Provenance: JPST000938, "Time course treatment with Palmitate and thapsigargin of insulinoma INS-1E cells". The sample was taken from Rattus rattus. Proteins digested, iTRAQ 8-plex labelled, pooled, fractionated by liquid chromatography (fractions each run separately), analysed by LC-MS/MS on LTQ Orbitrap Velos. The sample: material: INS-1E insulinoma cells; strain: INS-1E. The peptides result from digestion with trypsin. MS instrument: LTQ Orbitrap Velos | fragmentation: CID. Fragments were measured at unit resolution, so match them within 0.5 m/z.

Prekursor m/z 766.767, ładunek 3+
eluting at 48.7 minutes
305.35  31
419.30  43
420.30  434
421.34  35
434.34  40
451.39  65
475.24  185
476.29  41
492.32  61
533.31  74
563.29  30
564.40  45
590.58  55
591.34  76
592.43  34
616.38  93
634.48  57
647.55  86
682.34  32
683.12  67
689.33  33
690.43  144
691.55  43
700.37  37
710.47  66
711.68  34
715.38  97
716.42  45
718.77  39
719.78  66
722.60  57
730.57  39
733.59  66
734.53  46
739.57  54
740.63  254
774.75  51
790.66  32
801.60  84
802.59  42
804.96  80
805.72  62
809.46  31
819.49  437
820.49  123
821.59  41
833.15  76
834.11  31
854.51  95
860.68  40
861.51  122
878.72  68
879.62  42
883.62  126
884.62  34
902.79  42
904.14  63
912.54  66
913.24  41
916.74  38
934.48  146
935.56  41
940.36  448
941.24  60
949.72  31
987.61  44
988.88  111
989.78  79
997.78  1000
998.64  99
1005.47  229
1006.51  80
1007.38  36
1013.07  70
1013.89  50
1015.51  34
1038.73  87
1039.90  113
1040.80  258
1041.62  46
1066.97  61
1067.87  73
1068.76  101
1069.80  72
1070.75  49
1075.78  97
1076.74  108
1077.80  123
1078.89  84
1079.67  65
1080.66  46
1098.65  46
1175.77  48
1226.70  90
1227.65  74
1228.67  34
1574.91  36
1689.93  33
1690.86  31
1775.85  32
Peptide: [+304.2054]-DLTVQK[+304.2054]ADEVVW[+31.9898]VR
Est. probability: 90%
Calculated mass: 2297.2841 Da
Backbone bonds with an ion: 12 of 13
Source protein: Aspartate--tRNA ligase, cytoplasmic (Dars1, P15178)
Position in protein: 50-63
Precursor neutral mass: 2297.279 Da
Residues the ladder does not order: V13-R14
Fragment annotation: 492.32 -> y3 | 591.34 -> y4 | 690.43 -> y5 | 819.49 -> y6 | 934.48 -> y7 | 1005.47 -> y8 | 833.15 -> y11++ | 883.62 -> y12++ | 940.36 -> y13++ | 420.30 -> b1 | 533.31 -> b2 | 634.48 -> b3 | 733.59 -> b4 | 861.51 -> b5 | 647.55 -> b6++ | 683.12 -> b7++ | 740.63 -> b8++ | 804.96 -> b9++ | 854.51 -> b10++ | 904.14 -> b11++ | 1013.07 -> b12++ | 475.24 -> y3-NH3 | 616.38 -> b3-H2O | 715.38 -> b4-H2O | 1689.93 -> b10-H2O | 421.34 -> b1 isotope | 476.29 -> y3-NH3 isotope | 592.43 -> y4 isotope | 691.55 -> y5 isotope | 716.42 -> b4-H2O isotope | 820.49 -> y6 isotope | 935.56 -> y7 isotope | 1006.51 -> y8 isotope | 1690.86 -> b10-H2O isotope